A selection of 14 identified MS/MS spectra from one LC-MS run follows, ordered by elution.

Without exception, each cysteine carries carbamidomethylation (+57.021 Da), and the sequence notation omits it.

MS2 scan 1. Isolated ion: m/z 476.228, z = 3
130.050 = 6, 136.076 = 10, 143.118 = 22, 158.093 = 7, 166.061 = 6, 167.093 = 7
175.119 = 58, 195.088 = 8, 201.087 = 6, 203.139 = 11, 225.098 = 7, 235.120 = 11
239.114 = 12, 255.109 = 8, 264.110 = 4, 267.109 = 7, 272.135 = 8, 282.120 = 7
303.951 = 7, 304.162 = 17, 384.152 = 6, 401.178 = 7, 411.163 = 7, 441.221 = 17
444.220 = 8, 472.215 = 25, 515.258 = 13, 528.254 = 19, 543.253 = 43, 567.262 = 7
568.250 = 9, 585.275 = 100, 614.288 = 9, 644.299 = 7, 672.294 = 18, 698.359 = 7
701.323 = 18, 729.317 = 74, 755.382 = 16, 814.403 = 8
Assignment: DREAAEGLGSHER - 99%
Ions assigned: 158.093 -> y1-NH3, 175.119 -> y1, 201.087 -> int(EA), 225.098 -> int(SH), 239.114 -> int(HE-CO), 255.109 -> b2-NH3, 264.110 -> int(GSH-H2O), 267.109 -> int(HE), 272.135 -> b2, 282.120 -> int(GSH), 304.162 -> y2, 384.152 -> b3-NH3, 401.178 -> b3, 411.163 -> int(GSHE), 441.221 -> y3, 444.220 -> a4, 472.215 -> b4, 515.258 -> a5, 528.254 -> y4, 543.253 -> b5, 567.262 -> y5-H2O, 568.250 -> y5-NH3, 585.275 -> y5, 644.299 -> a6, 672.294 -> b6, 698.359 -> y6, 701.323 -> a7, 729.317 -> b7, 755.382 -> y7

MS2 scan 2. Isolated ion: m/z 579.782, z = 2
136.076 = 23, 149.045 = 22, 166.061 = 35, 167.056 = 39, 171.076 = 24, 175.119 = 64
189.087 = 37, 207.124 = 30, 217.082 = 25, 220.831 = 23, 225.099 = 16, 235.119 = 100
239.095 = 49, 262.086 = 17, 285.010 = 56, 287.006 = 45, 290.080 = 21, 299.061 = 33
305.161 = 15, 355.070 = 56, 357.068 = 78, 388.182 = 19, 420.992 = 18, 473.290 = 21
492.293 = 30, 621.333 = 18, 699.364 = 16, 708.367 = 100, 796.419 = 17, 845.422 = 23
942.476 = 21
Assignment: SEPHSEGLFR - 99%
Ions assigned: 175.119 -> y1, 189.087 -> a2, 217.082 -> b2, 305.161 -> y2-NH3, 492.293 -> y4, 621.333 -> y5, 708.367 -> y6, 845.422 -> y7, 942.476 -> y8

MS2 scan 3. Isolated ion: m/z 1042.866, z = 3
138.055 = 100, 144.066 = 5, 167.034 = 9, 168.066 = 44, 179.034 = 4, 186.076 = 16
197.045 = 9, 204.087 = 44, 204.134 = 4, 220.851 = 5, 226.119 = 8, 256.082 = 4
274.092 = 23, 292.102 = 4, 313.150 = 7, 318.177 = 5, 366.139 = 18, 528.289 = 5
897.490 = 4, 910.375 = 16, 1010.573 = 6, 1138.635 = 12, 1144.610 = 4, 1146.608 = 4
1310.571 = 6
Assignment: KRQDQQIIQPQSPVAVGQSKPGCYDNGK - 90%
Ions assigned: 204.134 -> y2, 318.177 -> y3, 528.289 -> b4, 897.490 -> b7, 910.375 -> y8, 1010.573 -> b8, 1138.635 -> b9, 1310.571 -> y12

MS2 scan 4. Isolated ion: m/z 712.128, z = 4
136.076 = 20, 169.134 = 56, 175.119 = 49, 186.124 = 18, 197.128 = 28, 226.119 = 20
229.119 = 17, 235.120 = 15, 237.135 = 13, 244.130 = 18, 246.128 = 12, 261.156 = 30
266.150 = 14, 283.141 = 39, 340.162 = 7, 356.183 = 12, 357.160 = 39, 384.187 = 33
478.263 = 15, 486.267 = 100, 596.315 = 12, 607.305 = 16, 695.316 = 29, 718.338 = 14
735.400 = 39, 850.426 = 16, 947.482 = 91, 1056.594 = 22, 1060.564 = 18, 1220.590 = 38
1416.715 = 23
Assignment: LRRPIAFSDHVHPVCLPDKETTTR - 90%
Ions assigned: 175.119 -> y1, 357.160 -> int(PVC), 478.263 -> y4, 607.305 -> y5, 735.400 -> y6, 850.426 -> y7, 947.482 -> y8, 1056.594 -> b9, 1060.564 -> y9, 1220.590 -> y10, 1416.715 -> y12

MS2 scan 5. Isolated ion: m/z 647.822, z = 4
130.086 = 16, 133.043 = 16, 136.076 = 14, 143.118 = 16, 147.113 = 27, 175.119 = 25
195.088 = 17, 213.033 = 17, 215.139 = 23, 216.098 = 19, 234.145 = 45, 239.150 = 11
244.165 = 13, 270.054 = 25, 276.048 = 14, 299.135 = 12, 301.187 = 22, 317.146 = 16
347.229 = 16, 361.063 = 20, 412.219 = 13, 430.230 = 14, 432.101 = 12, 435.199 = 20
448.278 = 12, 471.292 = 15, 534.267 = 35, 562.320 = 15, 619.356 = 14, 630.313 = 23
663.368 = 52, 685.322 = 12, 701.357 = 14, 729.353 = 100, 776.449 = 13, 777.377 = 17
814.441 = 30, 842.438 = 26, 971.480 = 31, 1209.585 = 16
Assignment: VREEGTGLELTGHGSCEITNTLSK - 90%
Ions assigned: 130.086 -> y1-NH3, 133.043 -> imm(C(cam)), 147.113 -> y1, 195.088 -> int(GH), 215.139 -> int(LT), 216.098 -> int(TN), 234.145 -> y2, 239.150 -> b2-NH3, 299.135 -> int(TNT-H2O), 317.146 -> int(TNT), 347.229 -> y3, 430.230 -> int(ITNT), 448.278 -> y4, 534.267 -> b10-NH3++, 562.320 -> y5, 663.368 -> y6, 701.357 -> a7, 729.353 -> b7, 776.449 -> y7, 814.441 -> a8, 842.438 -> b8, 971.480 -> b9, 1209.585 -> y11

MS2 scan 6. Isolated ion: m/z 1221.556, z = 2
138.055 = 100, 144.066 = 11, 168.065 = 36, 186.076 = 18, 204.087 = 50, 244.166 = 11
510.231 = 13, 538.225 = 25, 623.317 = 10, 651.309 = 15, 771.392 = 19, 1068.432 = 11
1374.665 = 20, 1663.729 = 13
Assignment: LGDDHLQCEPEVMFPCGRPGK - 90%
Ions assigned: 510.231 -> a5, 538.225 -> b5, 623.317 -> a6, 651.309 -> b6, 771.392 -> y7, 1068.432 -> b9, 1374.665 -> y12, 1663.729 -> y14

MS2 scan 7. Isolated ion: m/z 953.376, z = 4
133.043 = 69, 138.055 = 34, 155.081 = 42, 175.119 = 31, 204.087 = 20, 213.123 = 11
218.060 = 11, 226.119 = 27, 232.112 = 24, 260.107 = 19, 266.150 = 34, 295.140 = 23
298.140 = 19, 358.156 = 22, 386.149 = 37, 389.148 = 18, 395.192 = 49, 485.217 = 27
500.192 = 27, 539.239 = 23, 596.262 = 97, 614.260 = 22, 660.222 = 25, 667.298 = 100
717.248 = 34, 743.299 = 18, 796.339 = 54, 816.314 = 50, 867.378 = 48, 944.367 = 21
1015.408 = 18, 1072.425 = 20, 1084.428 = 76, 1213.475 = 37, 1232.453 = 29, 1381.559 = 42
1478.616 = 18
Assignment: CPGCGQGVQAGCPGACVEEEDGGPPAEGCAEAGGCFR - 90%
Ions assigned: 133.043 -> a1, 155.081 -> int(PG), 175.119 -> y1, 218.060 -> int(GC), 226.119 -> int(PGA), 232.112 -> int(CV-CO), 260.107 -> int(CV), 266.150 -> int(PPA), 298.140 -> int(PAE), 386.149 -> int(AGCP), 389.148 -> int(CVE), 395.192 -> int(PPAE), 485.217 -> int(PGACV), 500.192 -> int(PGCGQ), 539.239 -> y4, 596.262 -> y5, 614.260 -> int(PGACVE), 660.222 -> b6, 667.298 -> y6, 717.248 -> b7, 796.339 -> y7, 816.314 -> b8, 867.378 -> y8, 944.367 -> b9, 1015.408 -> b10, 1072.425 -> b11, 1084.428 -> y10, 1213.475 -> y11, 1232.453 -> b12, 1381.559 -> y13, 1478.616 -> y14

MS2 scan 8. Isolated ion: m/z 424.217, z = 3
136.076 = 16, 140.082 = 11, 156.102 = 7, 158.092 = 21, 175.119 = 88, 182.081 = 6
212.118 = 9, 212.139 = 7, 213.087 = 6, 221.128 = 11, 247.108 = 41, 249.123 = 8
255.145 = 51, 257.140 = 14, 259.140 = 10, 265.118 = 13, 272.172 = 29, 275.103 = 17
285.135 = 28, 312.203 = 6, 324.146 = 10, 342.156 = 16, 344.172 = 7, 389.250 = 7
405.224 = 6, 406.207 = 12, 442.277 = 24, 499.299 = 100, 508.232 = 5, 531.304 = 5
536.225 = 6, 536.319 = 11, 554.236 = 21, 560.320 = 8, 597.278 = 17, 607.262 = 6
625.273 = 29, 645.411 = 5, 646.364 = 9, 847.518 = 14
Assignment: HFGPDAFGGLPR - 99%
Ions assigned: 158.092 -> y1-NH3, 175.119 -> y1, 213.087 -> int(PD), 255.145 -> y2-NH3, 257.140 -> a2, 272.172 -> y2, 285.135 -> b2, 324.146 -> b3-H2O, 342.156 -> b3, 442.277 -> y4, 499.299 -> y5, 536.225 -> b5-H2O, 554.236 -> b5, 597.278 -> a6, 607.262 -> b6-H2O, 625.273 -> b6, 646.364 -> y6

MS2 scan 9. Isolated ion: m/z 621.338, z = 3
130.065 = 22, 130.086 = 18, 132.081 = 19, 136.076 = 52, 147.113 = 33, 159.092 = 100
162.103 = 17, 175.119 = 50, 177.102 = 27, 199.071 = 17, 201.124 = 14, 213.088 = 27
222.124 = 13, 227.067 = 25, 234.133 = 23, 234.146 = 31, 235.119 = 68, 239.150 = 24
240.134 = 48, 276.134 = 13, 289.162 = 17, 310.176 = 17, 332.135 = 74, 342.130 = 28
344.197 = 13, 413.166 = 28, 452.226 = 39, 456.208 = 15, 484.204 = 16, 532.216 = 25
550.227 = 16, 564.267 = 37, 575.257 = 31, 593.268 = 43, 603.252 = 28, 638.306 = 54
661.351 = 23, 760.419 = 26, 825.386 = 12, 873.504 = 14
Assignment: QKFQEAEKLVENALSK - 90%
Ions assigned: 130.086 -> y1-NH3, 147.113 -> y1, 201.124 -> y4-NH3++, 234.146 -> y2, 239.150 -> b2-H2O, 240.134 -> b2-NH3, 661.351 -> y6, 760.419 -> y7, 873.504 -> y8

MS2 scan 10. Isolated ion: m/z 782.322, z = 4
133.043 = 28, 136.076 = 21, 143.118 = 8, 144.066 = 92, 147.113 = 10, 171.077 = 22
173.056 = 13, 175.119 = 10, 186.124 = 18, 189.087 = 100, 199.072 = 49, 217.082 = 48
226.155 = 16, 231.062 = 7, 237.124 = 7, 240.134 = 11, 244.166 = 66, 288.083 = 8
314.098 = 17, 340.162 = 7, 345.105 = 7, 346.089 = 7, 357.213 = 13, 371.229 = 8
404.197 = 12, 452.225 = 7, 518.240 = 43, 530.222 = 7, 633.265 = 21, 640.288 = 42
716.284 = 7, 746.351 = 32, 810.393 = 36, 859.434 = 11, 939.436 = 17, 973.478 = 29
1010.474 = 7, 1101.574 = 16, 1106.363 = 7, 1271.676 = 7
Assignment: DTDGDGKGDACDDDMDGDGIKNILDNCPK - 90%
Ions assigned: 133.043 -> imm(C(cam)), 147.113 -> y1, 173.056 -> int(DG), 186.124 -> int(GK), 189.087 -> a2, 199.072 -> b2-H2O, 217.082 -> b2, 226.155 -> y2-H2O, 231.062 -> int(DD), 244.166 -> y2, 288.083 -> int(DGD), 314.098 -> b3-H2O, 345.105 -> int(DGDG), 346.089 -> int(DDD), 404.197 -> y3, 518.240 -> y4, 633.265 -> y5, 746.351 -> y6, 859.434 -> y7, 973.478 -> y8, 1101.574 -> y9, 1271.676 -> y11
Probably co-isolated: EKLVECLEGNCAEGLGMNYR/3 at m/z 781.36, with 175.119 -> y1, 371.229 -> b3, 452.225 -> y3, 640.288 -> y5, 810.393 -> y7, 939.436 -> y8, 1010.474 -> y9

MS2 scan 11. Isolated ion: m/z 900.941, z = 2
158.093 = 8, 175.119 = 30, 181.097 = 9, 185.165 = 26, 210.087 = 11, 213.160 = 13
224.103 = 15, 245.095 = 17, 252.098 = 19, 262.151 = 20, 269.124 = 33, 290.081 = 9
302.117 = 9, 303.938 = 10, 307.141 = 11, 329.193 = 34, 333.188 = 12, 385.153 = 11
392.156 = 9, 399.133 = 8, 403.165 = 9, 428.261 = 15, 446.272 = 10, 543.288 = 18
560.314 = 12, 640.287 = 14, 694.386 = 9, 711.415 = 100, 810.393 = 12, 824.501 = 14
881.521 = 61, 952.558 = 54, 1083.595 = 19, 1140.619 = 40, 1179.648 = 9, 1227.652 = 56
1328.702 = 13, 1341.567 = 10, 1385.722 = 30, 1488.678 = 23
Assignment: NGPM[+15.9949]GTSGMAGLP[+15.9949]GLVGPR - 99%
Ions assigned: 158.093 -> y1-NH3, 175.119 -> y1, 185.165 -> int(LV-CO), 213.160 -> int(LV), 245.095 -> int(PM[+15.9949]), 252.098 -> b3-NH3, 269.124 -> b3, 302.117 -> int(GPM[+15.9949]), 329.193 -> y3, 399.133 -> b4-NH3, 403.165 -> int(PM[+15.9949]GT), 428.261 -> y4, 694.386 -> y7-NH3, 711.415 -> y7, 824.501 -> y8, 881.521 -> y9, 952.558 -> y10, 1083.595 -> y11, 1140.619 -> y12, 1227.652 -> y13, 1328.702 -> y14, 1385.722 -> y15

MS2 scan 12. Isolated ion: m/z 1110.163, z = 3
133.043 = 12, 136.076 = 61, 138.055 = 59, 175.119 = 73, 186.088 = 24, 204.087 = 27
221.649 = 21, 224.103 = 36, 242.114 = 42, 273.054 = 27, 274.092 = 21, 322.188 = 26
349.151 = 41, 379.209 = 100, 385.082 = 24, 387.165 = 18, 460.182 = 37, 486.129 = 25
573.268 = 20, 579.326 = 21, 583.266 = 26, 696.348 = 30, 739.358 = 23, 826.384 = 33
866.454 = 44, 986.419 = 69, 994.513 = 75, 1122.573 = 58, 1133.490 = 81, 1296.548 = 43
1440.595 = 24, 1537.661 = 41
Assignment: QGYQLAEDGHTCTDIDECIQGAGILCTFR - 90%
Ions assigned: 133.043 -> imm(C(cam)), 136.076 -> imm(Y), 175.119 -> y1, 186.088 -> b2, 322.188 -> y2, 349.151 -> b3, 460.182 -> b4-NH3, 573.268 -> b5-NH3, 583.266 -> y4, 696.348 -> y5, 866.454 -> y7, 994.513 -> y9, 1122.573 -> y10

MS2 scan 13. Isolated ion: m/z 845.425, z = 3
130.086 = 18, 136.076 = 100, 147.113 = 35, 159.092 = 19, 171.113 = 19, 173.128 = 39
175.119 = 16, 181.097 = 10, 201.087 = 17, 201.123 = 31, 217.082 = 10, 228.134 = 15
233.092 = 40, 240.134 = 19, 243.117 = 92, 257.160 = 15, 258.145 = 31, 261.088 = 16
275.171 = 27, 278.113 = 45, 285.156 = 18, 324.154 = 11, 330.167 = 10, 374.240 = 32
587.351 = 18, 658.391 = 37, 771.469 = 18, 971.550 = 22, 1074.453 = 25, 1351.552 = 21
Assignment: YNPTEKAESESDLVAEIANVVQK - 90%
Ions assigned: 130.086 -> y1-NH3, 136.076 -> imm(Y), 147.113 -> y1, 171.113 -> int(VA), 201.087 -> int(AE), 217.082 -> int(ES), 228.134 -> int(VQ), 257.160 -> y2-H2O, 258.145 -> y2-NH3, 261.088 -> b2-NH3, 275.171 -> y2, 278.113 -> b2, 285.156 -> int(ANV), 374.240 -> y3, 587.351 -> y5, 658.391 -> y6, 771.469 -> y7, 971.550 -> y9, 1351.552 -> b12

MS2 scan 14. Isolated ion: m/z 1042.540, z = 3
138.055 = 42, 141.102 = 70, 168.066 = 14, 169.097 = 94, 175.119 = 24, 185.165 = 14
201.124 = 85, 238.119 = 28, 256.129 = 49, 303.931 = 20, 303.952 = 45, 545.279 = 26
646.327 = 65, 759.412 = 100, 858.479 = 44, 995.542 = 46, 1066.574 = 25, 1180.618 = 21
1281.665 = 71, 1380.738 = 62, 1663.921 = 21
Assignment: DIPASSGSGFIVSEDGLIVTNAHVLTNQQR - 90%
Ions assigned: 141.102 -> int(PA-CO), 169.097 -> int(PA), 175.119 -> y1, 201.124 -> a2, 238.119 -> int(PAS-H2O), 256.129 -> int(PAS), 545.279 -> y4, 646.327 -> y5, 759.412 -> y6, 858.479 -> y7, 995.542 -> y8, 1066.574 -> y9, 1180.618 -> y10, 1281.665 -> y11, 1380.738 -> y12, 1663.921 -> y15

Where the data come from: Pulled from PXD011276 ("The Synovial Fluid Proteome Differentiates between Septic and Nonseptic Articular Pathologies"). The sample analysed here came from Equus caballus. The study profiles the equine synovial fluid proteome to find protein markers that separate septic from non-septic joint disease, and osteoarthritis from osteochondrosis. Synovial fluid from clinically diagnosed horses and from healthy abattoir joints was compared by label-free quantitative proteomics. The runs here cover the healthy, osteoarthritis and osteochondrosis groups. Sample conditions: material: synovial fluid; health: osteochondrosis; extract: ProteoMiner low-abundance protein enrichment, on-bead tryptic digest. Digested with trypsin. For these measurements the instrument was Q Exactive.